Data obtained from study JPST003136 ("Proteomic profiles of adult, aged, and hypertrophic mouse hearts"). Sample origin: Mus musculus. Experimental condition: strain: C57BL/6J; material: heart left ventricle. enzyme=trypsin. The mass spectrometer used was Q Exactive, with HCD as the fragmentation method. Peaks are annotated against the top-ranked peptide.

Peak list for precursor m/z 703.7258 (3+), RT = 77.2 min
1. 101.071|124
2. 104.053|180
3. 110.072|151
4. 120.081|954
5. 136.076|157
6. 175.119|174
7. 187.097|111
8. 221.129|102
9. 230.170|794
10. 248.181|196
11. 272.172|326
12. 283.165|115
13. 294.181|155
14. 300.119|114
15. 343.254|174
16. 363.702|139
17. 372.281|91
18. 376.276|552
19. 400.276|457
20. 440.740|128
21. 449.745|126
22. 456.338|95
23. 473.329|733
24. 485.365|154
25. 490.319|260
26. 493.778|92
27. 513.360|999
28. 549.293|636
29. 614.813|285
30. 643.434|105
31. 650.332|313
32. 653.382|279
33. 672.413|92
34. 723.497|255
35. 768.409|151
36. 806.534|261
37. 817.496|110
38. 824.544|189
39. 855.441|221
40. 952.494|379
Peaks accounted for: y1 (376.276) | y2 (490.319) | y3 (653.382) | y4 (768.409) | y5 (855.441) | y6 (952.494) | b2 (400.276) | b3 (513.360) | b5 (723.497) | b6 (824.544) | b6-H2O (806.534) | a2 (372.281) | a3 (485.365) | int. DPS (300.119) | immonium F (120.081) | immonium Y (136.076) | whole tag (230.170)
Best hit: [TMT6plex]-GLLPLTFADPSDYNK[TMT6plex], confident, 99%
Modifications: a TMT 6/10/11-plex tag on the N-terminus and a TMT 6/10/11-plex tag on K15
Source protein: Aconitate hydratase, mitochondrial (Aco2, Q99KI0)
Location: 703-717
Species: Mus musculus
Precursor neutral mass: 2108.156 Da
Order not fixed by the main ion series: G1-L2, P4-L5, F7-D9